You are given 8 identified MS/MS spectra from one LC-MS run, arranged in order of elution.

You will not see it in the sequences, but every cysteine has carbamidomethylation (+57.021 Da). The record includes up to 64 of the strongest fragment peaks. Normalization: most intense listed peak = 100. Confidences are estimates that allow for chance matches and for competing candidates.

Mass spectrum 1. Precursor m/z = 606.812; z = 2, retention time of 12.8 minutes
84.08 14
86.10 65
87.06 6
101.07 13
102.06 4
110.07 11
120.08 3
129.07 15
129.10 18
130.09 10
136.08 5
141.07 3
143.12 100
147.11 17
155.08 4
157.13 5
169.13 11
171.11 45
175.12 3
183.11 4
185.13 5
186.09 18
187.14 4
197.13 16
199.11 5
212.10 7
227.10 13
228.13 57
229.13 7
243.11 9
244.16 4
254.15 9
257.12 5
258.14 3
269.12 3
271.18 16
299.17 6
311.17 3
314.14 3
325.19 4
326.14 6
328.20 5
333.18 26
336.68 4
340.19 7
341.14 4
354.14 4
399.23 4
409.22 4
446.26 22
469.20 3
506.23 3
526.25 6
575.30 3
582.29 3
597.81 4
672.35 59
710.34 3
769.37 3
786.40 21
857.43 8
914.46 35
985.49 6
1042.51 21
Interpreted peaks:
- 147.11: y1
- 333.18: y3
- 446.26: y4
- 575.30: y5
- 672.35: y6
- 336.68: y6++
- 786.40: y7
- 857.43: y8
- 914.46: y9
- 985.49: y10
- 1042.51: y11
- 171.11: b2
- 228.13: b3
- 299.17: b4
- 129.10: y1-H2O
- 130.09: y1-NH3
- 258.14: y2-H2O
- 769.37: y7-NH3
- 409.22: b6-H2O
- 143.12: a2
- 271.18: a4
- 597.81: parent-H2O++
- 101.07: int. GA-CO
- 129.07: int. GA
- 186.09: int. AN
- 199.11: int. PE-CO
- 212.10: int. NP
- 227.10: int. PE
- 243.11: int. GAN
- 257.12: int. GAGA
- 314.14: int. AGAN
- 340.19: int. PEI
- 341.14: int. NPE
- 526.25: int. PEIGE
- 84.08: immonium K-NH3
- 86.10: immonium L/I
- 87.06: immonium N
- 102.06: immonium E
Interpretation: GLGAGANPEIGEK
Probability: 99%
Alternative assignments: none in contention
Elemental formula: C51H85N15O19
Cleavages seen: 10 of 12
Neutral mass: 1211.609 Da

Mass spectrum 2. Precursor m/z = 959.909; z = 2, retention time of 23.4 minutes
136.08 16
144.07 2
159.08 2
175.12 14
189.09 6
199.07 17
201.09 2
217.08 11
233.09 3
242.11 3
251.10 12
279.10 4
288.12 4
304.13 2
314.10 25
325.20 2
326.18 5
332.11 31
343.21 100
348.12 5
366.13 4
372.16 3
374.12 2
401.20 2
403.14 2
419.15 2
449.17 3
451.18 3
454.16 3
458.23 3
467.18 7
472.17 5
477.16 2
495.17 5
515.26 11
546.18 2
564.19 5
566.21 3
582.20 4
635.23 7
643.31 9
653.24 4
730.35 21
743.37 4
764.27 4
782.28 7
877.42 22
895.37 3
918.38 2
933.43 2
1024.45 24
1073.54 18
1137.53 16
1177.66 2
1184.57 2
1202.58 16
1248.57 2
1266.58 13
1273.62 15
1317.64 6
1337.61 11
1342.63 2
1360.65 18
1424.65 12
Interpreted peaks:
- 175.12: y1
- 343.21: y3
- 458.23: y4
- 515.26: y5
- 643.31: y6
- 730.35: y7
- 877.42: y8
- 1024.45: y9
- 1137.53: y10
- 1266.58: y11
- 1337.61: y12
- 1424.65: y13
- 217.08: b2
- 332.11: b3
- 495.17: b4
- 582.20: b5
- 653.24: b6
- 782.28: b7
- 895.37: b8
- 325.20: y3-H2O
- 326.18: y3-NH3
- 1073.54: y10-CH4SO
- 1202.58: y11-CH4SO
- 1248.57: y11-H2O
- 1273.62: y12-CH4SO
- 1360.65: y13-CH4SO
- 199.07: b2-H2O
- 314.10: b3-H2O
- 477.16: b4-H2O
- 564.19: b5-H2O
- 635.23: b6-H2O
- 764.27: b7-H2O
- 189.09: a2
- 467.18: a4
- 159.08: int. SA
- 201.09: int. AE
- 233.09: int. YS-H2O
- 251.10: int. YS
- 279.10: int. DY
- 288.12: int. SAE
- 348.12: int. DYS-H2O
- 366.13: int. DYS
- 401.20: int. SAEI
- 451.18: int. YSAE
- 136.08: immonium Y
Interpretation: DTDYSAEIM[Oxidation]FSQGDPAR
Probability: 99%
Alternative assignments: none in contention
Elemental formula: C80H119N21O32S
Cleavages seen: 14 of 16
Protein's organism: Coprothermobacter proteolyticus
Neutral mass: 1917.803 Da

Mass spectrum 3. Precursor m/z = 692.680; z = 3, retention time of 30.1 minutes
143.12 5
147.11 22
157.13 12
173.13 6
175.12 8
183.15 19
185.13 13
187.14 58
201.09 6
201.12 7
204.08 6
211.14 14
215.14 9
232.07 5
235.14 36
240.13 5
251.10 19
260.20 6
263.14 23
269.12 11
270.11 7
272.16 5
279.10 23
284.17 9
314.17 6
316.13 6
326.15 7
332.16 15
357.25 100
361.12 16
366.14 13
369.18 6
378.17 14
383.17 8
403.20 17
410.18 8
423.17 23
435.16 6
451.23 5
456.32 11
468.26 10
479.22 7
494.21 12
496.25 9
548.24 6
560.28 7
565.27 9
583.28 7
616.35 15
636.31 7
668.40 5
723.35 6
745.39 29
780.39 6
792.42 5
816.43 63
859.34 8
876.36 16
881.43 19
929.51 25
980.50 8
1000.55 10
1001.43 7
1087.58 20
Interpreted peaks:
- 147.11: y1
- 260.20: y2
- 357.25: y3
- 456.32: y4
- 616.35: y5
- 745.39: y6
- 816.43: y7
- 929.51: y8
- 1000.55: y9
- 1087.58: y10
- 263.14: b2
- 423.17: b3
- 494.21: b4
- 876.36: b9
- 859.34: b9-NH3
- 235.14: a2
- 157.13: int. AI-CO
- 173.13: int. IS-CO
- 183.15: int. PI-CO
- 185.13: int. AI
- 201.09: int. AE
- 201.12: int. IS
- 204.08: int. CA-CO
- 211.14: int. PI
- 232.07: int. CA
- 269.12: int. PGN
- 272.16: int. ISA
- 314.17: int. IAE
- 326.15: int. PGNG
- 361.12: int. AEC
- 383.17: int. PGNGG
- 496.25: int. PGNGGI
Interpretation: VYCAPGNGGISAIAECVPIK
Probability: 99%
Alternative assignments: none in contention
Elemental formula: C90H146N24O28S2
Cleavages seen: 14 of 19
Protein's organism: Acetivibrio thermocellus
Neutral mass: 2075.018 Da

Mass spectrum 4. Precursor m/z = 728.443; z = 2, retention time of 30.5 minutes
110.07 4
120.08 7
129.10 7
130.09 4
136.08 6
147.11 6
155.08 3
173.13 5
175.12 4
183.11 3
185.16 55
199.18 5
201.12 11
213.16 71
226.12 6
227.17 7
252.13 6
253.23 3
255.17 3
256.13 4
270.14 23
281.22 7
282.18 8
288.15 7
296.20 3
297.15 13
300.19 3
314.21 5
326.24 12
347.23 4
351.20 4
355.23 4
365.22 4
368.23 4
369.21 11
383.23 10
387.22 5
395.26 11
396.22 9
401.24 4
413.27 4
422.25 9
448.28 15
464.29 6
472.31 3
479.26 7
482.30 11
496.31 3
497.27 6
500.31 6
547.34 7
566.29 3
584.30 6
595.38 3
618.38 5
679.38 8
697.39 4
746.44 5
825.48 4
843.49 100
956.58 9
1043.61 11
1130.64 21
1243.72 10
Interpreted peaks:
- 147.11: y1
- 347.23: y3
- 448.28: y4
- 547.34: y5
- 618.38: y6
- 746.44: y8
- 843.49: y9
- 422.25: y9++
- 956.58: y10
- 1043.61: y11
- 1130.64: y12
- 1243.72: y13
- 213.16: b2
- 326.24: b3
- 413.27: b4
- 500.31: b5
- 129.10: y1-H2O
- 130.09: y1-NH3
- 825.48: y9-H2O
- 395.26: b4-H2O
- 482.30: b5-H2O
- 595.38: b6-H2O
- 185.16: a2
- 472.31: a5
- 155.08: int. PG
- 173.13: int. LS-CO
- 183.11: int. LS-H2O
- 199.18: int. LL-CO
- 201.12: int. LS
- 226.12: int. PGA
- 227.17: int. LL
- 270.14: int. LSS-H2O
- 288.15: int. LSS
- 296.20: int. LLS-H2O
- 297.15: int. PGAA
- 314.21: int. LLS
- 396.22: int. PGAAV
- 401.24: int. LLSS
- 497.27: int. PGAAVT
Interpretation: VLLSSLPGAAVTSIK
Probability: 99%
Alternative assignments: none in contention
Elemental formula: C66H118N16O20
Cleavages seen: 11 of 14
Neutral mass: 1454.871 Da

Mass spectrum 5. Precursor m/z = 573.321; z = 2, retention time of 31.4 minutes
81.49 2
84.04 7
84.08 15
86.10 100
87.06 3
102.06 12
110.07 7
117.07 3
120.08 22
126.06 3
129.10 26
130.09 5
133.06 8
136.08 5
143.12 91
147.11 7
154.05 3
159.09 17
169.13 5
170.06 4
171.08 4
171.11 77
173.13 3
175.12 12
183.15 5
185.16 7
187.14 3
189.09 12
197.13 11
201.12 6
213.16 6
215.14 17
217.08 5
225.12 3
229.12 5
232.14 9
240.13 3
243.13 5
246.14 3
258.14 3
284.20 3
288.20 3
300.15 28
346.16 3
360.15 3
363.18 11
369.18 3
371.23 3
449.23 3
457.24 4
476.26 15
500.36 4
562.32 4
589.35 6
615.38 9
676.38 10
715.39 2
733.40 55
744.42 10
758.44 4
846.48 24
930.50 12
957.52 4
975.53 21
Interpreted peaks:
- 175.12: y1
- 232.14: y2
- 363.18: y3
- 476.26: y4
- 589.35: y5
- 676.38: y6
- 733.40: y7
- 846.48: y8
- 975.53: y9
- 171.11: b2
- 300.15: b3
- 346.16: y3-NH3
- 715.39: y7-H2O
- 957.52: y9-H2O
- 143.12: a2
- 173.13: int. SL-CO
- 201.12: int. SL
- 215.14: int. EI-CO
- 225.12: int. EI-H2O
- 229.12: int. VE
- 240.13: int. IGS-H2O
- 243.13: int. EI
- 258.14: int. IGS
- 371.23: int. IGSL
- 84.04: immonium E-H2O
- 86.10: immonium L/I
- 102.06: immonium E
Interpretation: AVEIGSLLMGR
Probability: 99%
Alternative assignments: none in contention
Elemental formula: C49H88N14O15S
Cleavages seen: 9 of 10
Protein's organism: Coprothermobacter proteolyticus
Neutral mass: 1144.627 Da

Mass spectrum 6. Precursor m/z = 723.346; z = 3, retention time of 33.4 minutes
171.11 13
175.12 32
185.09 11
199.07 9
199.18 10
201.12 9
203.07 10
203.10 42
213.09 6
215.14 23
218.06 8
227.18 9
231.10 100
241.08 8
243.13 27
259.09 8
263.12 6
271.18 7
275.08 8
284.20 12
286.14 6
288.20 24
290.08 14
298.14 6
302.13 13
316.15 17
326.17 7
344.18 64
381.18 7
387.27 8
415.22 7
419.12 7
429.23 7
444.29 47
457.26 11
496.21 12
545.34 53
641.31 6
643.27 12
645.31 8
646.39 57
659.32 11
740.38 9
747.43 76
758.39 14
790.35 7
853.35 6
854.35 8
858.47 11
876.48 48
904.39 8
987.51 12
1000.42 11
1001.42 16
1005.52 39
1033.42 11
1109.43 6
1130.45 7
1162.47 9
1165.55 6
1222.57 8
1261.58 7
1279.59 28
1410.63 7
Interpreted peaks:
- 175.12: y1
- 288.20: y2
- 387.27: y3
- 444.29: y4
- 545.34: y5
- 646.39: y6
- 747.43: y7
- 876.48: y8
- 1005.52: y9
- 1165.55: y10
- 1222.57: y11
- 1279.59: y12
- 1410.63: y13
- 231.10: b2
- 344.18: b3
- 457.26: b4
- 659.32: b6
- 758.39: b7
- 271.18: y2-NH3
- 858.47: y8-H2O
- 987.51: y9-H2O
- 1261.58: y12-H2O
- 213.09: b2-H2O
- 326.17: b3-H2O
- 641.31: b6-H2O
- 740.38: b7-H2O
- 203.10: a2
- 199.18: int. LL-CO
- 201.12: int. LS
- 203.07: int. SD
- 215.14: int. EL-CO
- 218.06: int. GC
- 227.18: int. LL
- 241.08: int. EE-H2O
- 243.13: int. EL
- 259.09: int. EE
- 275.08: int. GGC
- 290.08: int. CE
- 298.14: int. LSD-H2O
- 302.13: int. SDV
- 316.15: int. LSD
- 415.22: int. LSDV
- 419.12: int. CEE
- 429.23: int. LLSD
Interpretation: TELLSDVMGGCEETTTGVIR
Probability: 99%
Alternative assignments: none in contention
Elemental formula: C88H150N24O35S2
Cleavages seen: 17 of 19
Protein's organism: Acetivibrio thermocellus
Neutral mass: 2167.016 Da
Another precursor seems to contribute: GILEENFFDM[Oxidation]SK (2+, m/z 723.33): b2 171.11, b3 284.20, y3 381.18, y4 496.21, y5 643.27, y6 790.35, y7 904.39, y8 1033.42, y9 1162.47

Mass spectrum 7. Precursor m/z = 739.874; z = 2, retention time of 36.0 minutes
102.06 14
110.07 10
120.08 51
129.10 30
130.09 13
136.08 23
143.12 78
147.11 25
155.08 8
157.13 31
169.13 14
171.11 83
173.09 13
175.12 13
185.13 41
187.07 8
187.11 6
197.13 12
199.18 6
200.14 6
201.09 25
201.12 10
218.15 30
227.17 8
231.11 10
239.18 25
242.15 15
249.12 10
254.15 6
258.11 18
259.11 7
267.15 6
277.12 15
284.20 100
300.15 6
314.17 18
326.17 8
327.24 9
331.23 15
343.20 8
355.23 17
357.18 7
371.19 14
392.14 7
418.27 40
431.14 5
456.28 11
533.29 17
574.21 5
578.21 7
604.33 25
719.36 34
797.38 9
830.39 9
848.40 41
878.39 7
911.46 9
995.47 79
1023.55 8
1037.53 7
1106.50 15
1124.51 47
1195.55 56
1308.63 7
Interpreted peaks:
- 147.11: y1
- 218.15: y2
- 331.23: y3
- 418.27: y4
- 533.29: y5
- 604.33: y6
- 719.36: y7
- 848.40: y8
- 995.47: y9
- 1124.51: y10
- 1195.55: y11
- 1308.63: y12
- 171.11: b2
- 284.20: b3
- 355.23: b4
- 129.10: y1-H2O
- 130.09: y1-NH3
- 200.14: y2-H2O
- 201.12: y2-NH3
- 830.39: y8-H2O
- 1106.50: y10-H2O
- 143.12: a2
- 327.24: a4
- 157.13: int. LA-CO
- 173.09: int. AE-CO
- 185.13: int. LA
- 187.07: int. DA
- 199.18: int. LL-CO
- 201.09: int. AE
- 227.17: int. LL
- 249.12: int. EF-CO
- 259.11: int. EF-H2O
- 277.12: int. EF
- 314.17: int. LAE
- 392.14: int. FED
- 431.14: int. EDAD
- 102.06: immonium E
- 120.08: immonium F
Interpretation: GLLAEFEDADSLAK
Probability: 99%
Alternative assignments: none in contention
Elemental formula: C65H103N15O24
Cleavages seen: 12 of 13
Protein's organism: Acetivibrio thermocellus
Neutral mass: 1477.733 Da

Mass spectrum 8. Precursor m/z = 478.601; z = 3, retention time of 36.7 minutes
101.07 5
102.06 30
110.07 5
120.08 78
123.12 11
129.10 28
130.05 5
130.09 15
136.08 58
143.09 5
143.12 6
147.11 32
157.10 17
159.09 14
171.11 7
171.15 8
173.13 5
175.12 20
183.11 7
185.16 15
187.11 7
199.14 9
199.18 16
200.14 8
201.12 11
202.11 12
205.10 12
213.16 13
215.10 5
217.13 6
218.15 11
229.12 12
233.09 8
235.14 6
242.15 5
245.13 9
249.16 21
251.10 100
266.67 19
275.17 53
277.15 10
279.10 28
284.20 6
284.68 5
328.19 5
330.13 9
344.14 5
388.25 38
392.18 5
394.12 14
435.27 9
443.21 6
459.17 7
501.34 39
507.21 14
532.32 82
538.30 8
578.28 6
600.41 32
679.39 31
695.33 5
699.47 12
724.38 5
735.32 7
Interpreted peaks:
- 147.11: y1
- 218.15: y2
- 275.17: y3
- 388.25: y4
- 501.34: y5
- 600.41: y6
- 699.47: y7
- 277.15: b2
- 392.18: b3
- 507.21: b4
- 735.32: b6
- 129.10: y1-H2O
- 130.09: y1-NH3
- 200.14: y2-H2O
- 201.12: y2-NH3
- 249.16: a2
- 242.15: int. IGA
- 284.20: int. LIG
- 328.19: int. VEV
- 330.13: int. DDV
- 344.14: int. DVE
- 394.12: int. YDD
- 443.21: int. DVEV
- 459.17: int. DDVE
- 102.06: immonium E
- 136.08: immonium Y
Interpretation: LYDDVEVVLIGAK
Probability: 99%
Alternative assignments: none in contention
Elemental formula: C66H108N14O21
Cleavages seen: 10 of 12
Protein's organism: Coprothermobacter proteolyticus
Neutral mass: 1432.781 Da

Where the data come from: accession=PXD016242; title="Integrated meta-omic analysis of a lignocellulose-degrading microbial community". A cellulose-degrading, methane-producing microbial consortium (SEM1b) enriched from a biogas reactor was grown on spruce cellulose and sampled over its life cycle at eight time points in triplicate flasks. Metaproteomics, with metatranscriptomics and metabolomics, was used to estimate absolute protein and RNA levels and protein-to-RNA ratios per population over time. The sample: organism: SEM1b microbial consortium (Ruminiclostridium thermocellum, Coprothermobacter proteolyticus, Methanothermobacter thermautotrophicus and others); material: cells from culture; medium: spruce cellulose medium; time: 18 h. Proteolysis: trypsin. Tandem mass spectra were obtained on Q Exactive by means of HCD fragmentation.